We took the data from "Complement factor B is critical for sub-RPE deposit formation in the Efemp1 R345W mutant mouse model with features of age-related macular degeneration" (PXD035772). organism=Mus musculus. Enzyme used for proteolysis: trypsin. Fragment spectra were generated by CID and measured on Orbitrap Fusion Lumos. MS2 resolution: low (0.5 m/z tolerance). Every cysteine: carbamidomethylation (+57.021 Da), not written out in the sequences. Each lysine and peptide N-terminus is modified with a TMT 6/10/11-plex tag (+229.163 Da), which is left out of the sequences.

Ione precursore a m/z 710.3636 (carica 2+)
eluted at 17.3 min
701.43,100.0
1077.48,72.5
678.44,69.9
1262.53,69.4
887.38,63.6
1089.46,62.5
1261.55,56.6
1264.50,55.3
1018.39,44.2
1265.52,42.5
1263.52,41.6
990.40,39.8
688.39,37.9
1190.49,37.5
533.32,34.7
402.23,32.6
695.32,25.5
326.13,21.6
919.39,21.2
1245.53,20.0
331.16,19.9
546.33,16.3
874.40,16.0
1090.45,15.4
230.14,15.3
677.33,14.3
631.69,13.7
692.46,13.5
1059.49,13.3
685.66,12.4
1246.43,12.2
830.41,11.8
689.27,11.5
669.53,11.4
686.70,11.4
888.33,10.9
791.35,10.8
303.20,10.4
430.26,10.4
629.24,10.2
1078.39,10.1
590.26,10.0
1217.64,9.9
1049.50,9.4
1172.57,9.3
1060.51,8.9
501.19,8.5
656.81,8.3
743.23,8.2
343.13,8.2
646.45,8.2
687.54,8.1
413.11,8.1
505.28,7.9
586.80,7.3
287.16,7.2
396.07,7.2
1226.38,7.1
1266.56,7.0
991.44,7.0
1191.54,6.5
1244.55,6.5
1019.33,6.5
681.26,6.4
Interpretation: TAMGSNQASPAR
Probability: 0.99
Modified residues: only the fixed ones | Formula: C54[13C]4H99N18[15N]O20S | Calculated monoisotopic mass: 1418.7139 Da | Precursor error: -0.9 ppm | From protein: Protein Niban 1 (Niban1, Q3UW53) | Location: 587-598 | Protein's organism: Mus musculus | Observed mass: 1418.713 Da | Stretches of unproven order: P10-A11
Peak annotations:
m/z 343.13: y3
m/z 430.26: y4
m/z 501.19: y5
m/z 629.24: y6
m/z 743.23: y7
m/z 830.41: y8
m/z 887.38: y9
m/z 1018.39: y10
m/z 1089.46: y11
m/z 331.16: b1
m/z 402.23: b2
m/z 533.32: b3
m/z 590.26: b4
m/z 677.33: b5
m/z 791.35: b6
m/z 919.39: b7
m/z 990.40: b8
m/z 1077.48: b9
m/z 1245.53: b11
m/z 326.13: y3-NH3
m/z 413.11: y4-NH3
m/z 1059.49: b9-H2O
m/z 303.20: a1
m/z 505.28: a3
m/z 1049.50: a9
m/z 701.43: precursor-H2O^2
m/z 888.33: y9 13C
m/z 991.44: b8 13C
m/z 1019.33: y10 13C
m/z 1060.51: b9-H2O 13C
m/z 1078.39: b9 13C
m/z 1090.45: y11 13C
m/z 1246.43: b11 13C